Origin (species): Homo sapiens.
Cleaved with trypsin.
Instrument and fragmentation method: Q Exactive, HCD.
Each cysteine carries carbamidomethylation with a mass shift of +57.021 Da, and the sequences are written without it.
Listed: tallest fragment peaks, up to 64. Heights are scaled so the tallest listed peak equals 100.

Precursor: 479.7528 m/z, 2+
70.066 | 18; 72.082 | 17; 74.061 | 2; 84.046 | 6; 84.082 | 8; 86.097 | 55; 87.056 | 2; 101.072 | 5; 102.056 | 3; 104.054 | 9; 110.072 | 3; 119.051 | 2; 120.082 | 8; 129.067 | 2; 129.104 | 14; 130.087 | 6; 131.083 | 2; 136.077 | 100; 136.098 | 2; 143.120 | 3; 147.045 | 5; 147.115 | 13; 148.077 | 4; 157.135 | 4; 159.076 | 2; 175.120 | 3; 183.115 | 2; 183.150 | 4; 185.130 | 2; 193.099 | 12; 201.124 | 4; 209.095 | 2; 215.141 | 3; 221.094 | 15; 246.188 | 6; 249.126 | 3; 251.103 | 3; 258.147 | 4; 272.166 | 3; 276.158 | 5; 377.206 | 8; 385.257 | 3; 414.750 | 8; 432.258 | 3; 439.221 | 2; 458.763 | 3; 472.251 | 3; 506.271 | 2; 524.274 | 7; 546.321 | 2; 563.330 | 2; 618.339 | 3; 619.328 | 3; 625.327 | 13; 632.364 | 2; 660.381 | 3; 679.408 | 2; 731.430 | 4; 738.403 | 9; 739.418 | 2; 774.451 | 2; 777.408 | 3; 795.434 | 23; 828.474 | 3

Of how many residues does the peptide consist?
8 residues in total.

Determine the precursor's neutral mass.
Multiplying (m/z − 1.00728) by 2 gives a neutral mass of 957.491 Da.

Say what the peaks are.
147.115,y1
276.158,y2
377.206,y3
524.274,y4
625.327,y5
738.403,y6
795.434,y7
221.094,b2
129.104,y1-H2O
130.087,y1-NH3
258.147,y2-H2O
506.271,y4-H2O
777.408,y7-H2O
193.099,a2
215.141,internal-LT
249.126,internal-TF
74.061,immonium T
84.046,immonium E-H2O
84.082,immonium K-NH3
86.097,immonium L/I
102.056,immonium E
120.082,immonium F
136.077,immonium Y

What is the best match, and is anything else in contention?
YGLTFTEK
Certainty: 0.99
Runners-up: none found

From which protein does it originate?
Non-selective voltage-gated ion channel VDAC1 (VDAC1, P21796), residues 67 to 74 (other genes whose proteins hold it: 1).

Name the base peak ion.
m/z 136.077, ion immonium Y, the immonium ion of tyrosine.

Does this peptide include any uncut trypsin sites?
None.